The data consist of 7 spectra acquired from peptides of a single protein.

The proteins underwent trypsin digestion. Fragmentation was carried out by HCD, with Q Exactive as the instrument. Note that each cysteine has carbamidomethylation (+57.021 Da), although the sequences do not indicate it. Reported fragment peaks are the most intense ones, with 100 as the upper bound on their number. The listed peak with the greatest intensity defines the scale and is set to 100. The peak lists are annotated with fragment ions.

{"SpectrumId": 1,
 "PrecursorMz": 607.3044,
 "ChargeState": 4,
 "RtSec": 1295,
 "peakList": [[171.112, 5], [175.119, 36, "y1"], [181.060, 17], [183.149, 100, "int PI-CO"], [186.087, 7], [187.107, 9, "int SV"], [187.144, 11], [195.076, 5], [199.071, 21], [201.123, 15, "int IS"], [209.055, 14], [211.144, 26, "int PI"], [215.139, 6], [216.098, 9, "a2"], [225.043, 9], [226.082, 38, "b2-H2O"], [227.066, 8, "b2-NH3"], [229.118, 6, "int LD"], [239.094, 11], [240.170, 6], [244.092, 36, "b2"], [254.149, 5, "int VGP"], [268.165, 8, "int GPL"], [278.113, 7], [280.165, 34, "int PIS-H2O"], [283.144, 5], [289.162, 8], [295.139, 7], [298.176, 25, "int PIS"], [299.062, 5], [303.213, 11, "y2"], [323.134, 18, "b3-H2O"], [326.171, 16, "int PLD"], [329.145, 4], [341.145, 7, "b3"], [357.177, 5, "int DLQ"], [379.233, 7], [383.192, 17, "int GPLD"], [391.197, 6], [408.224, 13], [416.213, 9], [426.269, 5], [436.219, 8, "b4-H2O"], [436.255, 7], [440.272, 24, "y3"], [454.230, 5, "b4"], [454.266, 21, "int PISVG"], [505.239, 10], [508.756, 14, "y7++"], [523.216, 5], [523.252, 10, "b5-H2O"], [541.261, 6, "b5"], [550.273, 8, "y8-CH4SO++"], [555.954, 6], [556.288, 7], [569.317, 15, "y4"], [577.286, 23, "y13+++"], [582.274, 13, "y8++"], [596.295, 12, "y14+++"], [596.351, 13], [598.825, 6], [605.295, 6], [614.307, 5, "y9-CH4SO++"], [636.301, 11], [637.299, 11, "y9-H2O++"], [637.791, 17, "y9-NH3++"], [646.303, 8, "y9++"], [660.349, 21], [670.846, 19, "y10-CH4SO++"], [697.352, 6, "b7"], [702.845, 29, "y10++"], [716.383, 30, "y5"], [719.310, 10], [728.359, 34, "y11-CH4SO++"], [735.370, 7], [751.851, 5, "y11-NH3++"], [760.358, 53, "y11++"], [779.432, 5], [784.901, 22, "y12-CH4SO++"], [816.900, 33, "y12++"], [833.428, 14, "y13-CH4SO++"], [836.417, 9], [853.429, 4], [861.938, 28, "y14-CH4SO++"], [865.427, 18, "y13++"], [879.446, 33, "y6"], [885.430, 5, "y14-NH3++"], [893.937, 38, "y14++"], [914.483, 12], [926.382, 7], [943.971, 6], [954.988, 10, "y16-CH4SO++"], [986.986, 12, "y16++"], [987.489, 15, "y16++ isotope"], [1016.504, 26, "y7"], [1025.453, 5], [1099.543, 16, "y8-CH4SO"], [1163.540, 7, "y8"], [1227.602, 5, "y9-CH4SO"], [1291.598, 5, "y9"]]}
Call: ENPISVGPLDLQM[Oxidation]HYFEHKR, high, 99%

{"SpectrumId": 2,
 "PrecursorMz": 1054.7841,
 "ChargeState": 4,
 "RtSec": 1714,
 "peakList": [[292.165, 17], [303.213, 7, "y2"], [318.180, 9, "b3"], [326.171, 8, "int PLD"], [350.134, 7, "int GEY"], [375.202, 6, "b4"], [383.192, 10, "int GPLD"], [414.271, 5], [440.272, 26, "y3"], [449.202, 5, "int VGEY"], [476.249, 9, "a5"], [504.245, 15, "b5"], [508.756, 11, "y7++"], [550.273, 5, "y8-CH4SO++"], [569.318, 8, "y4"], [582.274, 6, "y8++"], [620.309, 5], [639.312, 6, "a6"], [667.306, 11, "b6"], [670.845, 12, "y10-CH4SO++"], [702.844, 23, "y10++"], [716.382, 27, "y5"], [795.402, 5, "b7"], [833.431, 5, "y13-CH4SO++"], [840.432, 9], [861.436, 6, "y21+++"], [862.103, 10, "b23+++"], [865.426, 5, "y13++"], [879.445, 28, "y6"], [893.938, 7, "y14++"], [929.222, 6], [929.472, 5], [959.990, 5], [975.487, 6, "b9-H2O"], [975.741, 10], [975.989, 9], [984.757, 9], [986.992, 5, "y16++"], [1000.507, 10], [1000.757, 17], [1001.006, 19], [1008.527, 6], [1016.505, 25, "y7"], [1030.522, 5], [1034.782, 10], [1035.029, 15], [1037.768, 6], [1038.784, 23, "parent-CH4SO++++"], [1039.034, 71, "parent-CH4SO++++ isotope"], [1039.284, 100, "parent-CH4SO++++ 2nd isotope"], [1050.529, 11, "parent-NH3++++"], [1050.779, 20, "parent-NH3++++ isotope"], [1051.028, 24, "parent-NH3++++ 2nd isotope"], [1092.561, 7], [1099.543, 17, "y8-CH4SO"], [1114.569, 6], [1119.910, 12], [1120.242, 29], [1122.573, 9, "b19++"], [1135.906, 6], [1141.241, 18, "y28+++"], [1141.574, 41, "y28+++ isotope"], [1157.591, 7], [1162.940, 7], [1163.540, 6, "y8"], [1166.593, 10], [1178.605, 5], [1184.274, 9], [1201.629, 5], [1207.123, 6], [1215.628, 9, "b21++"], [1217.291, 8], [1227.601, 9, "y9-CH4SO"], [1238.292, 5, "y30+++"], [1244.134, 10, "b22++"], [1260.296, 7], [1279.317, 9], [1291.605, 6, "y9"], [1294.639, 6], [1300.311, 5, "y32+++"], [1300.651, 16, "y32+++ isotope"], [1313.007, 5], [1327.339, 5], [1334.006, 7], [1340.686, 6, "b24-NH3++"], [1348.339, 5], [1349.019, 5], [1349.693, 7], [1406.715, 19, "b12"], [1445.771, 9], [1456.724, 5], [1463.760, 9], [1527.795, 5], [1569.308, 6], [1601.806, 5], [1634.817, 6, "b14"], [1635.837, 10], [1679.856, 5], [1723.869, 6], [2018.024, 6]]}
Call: AFVGEYKPTHYLLDRENPISVGPLDLQM[Oxidation]HYFEHKR, high, 99%

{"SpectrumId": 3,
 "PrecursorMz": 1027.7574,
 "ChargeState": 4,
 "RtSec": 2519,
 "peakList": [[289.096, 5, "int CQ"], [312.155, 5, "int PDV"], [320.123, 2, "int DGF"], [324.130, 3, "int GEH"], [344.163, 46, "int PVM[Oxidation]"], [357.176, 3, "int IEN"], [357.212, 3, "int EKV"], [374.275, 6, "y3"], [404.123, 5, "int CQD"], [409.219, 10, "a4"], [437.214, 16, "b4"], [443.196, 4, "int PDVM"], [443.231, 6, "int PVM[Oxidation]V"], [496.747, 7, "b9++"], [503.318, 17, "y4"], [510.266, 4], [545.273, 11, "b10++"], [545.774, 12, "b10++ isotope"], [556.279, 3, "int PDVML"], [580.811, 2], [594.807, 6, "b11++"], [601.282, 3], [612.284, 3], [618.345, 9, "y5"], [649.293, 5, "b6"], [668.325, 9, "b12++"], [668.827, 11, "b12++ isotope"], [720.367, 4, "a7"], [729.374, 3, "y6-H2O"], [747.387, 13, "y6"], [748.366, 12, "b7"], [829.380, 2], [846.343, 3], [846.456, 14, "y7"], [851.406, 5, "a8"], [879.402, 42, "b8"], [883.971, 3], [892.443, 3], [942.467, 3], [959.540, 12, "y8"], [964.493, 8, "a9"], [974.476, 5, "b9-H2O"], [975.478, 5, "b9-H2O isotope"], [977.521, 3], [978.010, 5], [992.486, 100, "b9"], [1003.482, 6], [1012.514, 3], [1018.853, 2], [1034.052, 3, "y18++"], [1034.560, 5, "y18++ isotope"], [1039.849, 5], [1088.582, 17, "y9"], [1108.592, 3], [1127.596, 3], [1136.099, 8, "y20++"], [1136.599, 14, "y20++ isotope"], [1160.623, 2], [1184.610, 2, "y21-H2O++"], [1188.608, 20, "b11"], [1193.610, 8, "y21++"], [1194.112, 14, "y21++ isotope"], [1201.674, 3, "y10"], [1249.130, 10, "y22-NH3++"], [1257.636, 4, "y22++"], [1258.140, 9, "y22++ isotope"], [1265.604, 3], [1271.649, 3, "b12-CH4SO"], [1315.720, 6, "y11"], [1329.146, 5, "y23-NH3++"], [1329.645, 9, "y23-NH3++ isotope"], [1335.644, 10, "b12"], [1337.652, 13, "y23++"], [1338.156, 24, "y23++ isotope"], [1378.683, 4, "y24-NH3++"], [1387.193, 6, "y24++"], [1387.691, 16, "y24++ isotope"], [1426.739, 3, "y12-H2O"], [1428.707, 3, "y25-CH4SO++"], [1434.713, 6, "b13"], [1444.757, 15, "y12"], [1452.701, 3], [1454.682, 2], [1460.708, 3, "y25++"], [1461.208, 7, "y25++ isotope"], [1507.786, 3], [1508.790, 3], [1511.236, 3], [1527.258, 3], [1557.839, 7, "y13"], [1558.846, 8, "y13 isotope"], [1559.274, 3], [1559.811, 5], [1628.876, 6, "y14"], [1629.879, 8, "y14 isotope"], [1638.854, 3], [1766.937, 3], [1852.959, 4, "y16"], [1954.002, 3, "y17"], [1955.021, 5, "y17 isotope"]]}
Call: IGEHPDVMLPVM[Oxidation]VCQDGFITSHAIENIELVEDEKVK, high, 99%

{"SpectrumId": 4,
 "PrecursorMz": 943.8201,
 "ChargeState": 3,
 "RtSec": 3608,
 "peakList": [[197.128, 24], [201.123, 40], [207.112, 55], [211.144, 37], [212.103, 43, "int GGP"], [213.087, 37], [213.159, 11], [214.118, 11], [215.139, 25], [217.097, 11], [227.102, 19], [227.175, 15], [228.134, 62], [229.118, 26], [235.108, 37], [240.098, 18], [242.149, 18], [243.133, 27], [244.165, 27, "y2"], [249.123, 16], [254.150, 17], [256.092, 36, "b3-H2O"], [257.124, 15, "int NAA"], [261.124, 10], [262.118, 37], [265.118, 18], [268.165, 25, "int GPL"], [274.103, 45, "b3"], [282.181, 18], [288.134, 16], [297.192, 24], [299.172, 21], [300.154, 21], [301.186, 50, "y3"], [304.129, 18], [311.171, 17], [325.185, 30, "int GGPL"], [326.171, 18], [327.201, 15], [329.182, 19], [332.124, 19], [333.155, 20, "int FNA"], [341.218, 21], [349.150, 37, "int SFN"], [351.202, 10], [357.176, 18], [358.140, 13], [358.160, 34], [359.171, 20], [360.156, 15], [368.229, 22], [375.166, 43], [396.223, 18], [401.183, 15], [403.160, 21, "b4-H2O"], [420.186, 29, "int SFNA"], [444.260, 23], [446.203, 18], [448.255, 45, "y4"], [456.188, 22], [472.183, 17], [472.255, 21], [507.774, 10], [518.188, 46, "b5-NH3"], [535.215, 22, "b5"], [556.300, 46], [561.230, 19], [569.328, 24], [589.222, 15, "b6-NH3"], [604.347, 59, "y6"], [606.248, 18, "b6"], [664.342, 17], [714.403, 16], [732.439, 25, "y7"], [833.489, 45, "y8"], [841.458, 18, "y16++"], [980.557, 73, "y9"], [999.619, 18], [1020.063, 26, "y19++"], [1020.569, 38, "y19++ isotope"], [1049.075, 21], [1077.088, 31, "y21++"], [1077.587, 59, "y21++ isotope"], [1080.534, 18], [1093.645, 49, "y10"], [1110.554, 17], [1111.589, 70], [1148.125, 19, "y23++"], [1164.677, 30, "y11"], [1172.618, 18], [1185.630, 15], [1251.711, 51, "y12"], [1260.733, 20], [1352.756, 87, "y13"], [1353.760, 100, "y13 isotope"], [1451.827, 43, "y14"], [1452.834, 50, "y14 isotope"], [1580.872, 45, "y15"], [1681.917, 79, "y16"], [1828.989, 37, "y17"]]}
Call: ADSFNAAGGPLFTEVTSALFTKGVFGPK, high, 99%

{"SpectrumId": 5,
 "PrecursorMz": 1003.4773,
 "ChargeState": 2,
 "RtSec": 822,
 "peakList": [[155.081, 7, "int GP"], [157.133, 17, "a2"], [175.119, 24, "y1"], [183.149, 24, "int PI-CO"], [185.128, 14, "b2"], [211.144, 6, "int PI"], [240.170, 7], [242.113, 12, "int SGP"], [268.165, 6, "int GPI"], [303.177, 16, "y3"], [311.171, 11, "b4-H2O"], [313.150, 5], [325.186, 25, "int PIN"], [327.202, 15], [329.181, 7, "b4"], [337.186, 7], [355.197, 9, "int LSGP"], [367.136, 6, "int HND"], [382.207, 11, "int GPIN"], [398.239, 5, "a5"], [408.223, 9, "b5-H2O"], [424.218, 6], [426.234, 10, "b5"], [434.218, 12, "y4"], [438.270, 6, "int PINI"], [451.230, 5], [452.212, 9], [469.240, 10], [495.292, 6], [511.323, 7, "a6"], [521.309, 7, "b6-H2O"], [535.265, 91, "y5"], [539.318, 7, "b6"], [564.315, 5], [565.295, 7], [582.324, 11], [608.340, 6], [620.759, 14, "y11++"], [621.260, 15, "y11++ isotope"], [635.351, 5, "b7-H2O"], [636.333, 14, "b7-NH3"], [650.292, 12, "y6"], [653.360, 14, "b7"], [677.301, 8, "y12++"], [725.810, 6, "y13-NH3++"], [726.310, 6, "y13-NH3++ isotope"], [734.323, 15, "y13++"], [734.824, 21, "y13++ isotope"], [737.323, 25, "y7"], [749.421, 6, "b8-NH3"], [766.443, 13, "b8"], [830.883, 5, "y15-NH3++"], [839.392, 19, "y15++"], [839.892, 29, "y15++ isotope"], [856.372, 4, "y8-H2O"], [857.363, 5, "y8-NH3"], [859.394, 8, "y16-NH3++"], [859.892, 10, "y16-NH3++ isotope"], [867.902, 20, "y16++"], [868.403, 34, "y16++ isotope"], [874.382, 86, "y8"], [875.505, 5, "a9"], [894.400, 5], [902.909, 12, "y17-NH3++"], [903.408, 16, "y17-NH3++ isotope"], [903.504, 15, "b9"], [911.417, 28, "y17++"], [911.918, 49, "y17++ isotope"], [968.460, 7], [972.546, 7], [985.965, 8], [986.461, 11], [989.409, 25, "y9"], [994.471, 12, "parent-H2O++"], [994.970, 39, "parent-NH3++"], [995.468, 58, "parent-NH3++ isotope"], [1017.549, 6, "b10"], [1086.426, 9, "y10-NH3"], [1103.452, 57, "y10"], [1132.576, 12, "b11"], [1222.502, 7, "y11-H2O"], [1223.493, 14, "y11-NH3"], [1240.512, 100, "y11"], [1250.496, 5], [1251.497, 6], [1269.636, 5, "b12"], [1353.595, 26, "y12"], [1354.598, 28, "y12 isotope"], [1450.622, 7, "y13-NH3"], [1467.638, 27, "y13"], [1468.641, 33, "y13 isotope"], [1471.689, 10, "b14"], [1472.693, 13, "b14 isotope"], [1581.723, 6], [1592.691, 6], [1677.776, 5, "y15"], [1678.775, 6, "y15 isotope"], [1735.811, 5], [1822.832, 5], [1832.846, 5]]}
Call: ALSGPINIHNDHSDTMGAR, high, 99%

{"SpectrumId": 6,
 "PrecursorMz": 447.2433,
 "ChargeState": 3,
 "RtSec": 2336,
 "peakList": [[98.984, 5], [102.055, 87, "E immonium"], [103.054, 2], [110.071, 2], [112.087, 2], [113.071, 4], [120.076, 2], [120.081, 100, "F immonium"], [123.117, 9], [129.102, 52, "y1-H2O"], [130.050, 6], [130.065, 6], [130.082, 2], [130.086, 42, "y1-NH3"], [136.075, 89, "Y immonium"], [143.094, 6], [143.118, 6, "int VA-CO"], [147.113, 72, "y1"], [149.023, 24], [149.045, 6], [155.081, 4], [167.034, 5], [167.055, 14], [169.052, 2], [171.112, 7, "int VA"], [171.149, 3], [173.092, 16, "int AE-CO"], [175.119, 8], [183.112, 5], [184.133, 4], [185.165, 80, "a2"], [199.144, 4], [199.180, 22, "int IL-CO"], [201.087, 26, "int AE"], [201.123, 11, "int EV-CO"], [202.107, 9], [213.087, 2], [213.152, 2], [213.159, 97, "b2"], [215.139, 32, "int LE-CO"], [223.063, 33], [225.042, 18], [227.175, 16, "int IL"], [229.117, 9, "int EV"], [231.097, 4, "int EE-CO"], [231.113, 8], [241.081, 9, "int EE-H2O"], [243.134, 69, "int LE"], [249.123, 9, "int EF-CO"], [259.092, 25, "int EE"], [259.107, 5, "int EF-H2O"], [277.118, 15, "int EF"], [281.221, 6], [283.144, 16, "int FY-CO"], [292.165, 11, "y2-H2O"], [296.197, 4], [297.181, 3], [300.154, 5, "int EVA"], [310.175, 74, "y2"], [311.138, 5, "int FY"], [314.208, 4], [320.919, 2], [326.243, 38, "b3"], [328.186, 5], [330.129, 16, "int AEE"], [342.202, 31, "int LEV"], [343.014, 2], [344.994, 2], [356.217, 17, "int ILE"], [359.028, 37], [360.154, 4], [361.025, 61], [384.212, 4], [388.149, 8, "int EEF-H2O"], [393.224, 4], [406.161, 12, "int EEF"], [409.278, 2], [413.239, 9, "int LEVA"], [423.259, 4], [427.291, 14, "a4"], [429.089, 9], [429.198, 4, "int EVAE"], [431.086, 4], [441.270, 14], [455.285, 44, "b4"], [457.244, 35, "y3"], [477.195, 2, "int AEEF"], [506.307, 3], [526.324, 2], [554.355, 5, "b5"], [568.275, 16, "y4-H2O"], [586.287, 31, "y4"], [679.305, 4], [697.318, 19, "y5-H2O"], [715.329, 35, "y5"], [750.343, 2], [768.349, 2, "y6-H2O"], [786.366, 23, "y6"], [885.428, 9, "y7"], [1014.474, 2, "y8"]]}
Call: VILEVAEEFYK, high, 99%

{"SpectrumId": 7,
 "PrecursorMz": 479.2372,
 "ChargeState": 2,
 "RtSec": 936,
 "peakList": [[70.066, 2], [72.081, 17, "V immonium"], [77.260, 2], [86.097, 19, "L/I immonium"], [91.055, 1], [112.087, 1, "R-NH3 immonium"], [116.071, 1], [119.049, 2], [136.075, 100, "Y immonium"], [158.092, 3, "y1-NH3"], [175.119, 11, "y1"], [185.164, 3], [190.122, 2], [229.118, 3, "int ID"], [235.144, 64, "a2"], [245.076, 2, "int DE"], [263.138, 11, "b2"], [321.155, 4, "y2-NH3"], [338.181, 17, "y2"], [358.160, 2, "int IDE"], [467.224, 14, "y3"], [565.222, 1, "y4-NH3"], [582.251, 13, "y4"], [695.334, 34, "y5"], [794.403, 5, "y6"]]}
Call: YVIDEYR, high, 99%

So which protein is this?
Pyruvate flavodoxin/ferredoxin oxidoreductase domain protein (Cthe_2392, A3DI15, Acetivibrio thermocellus).

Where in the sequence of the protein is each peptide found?
ALSGPINIHNDHSDTMGAR (110-128), IGEHPDVMLPVMVCQDGFITSHAIENIELVEDEKVK (153-188), AFVGEYKPTHYLLDRENPISVGPLDLQMHYFEHKR (189-223), ENPISVGPLDLQMHYFEHKR (204-223), VILEVAEEFYK (235-245), YVIDEYR (278-284), ADSFNAAGGPLFTEVTSALFTKGVFGPK (322-349).

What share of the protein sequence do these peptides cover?
Covered residues: 136/394 (35%).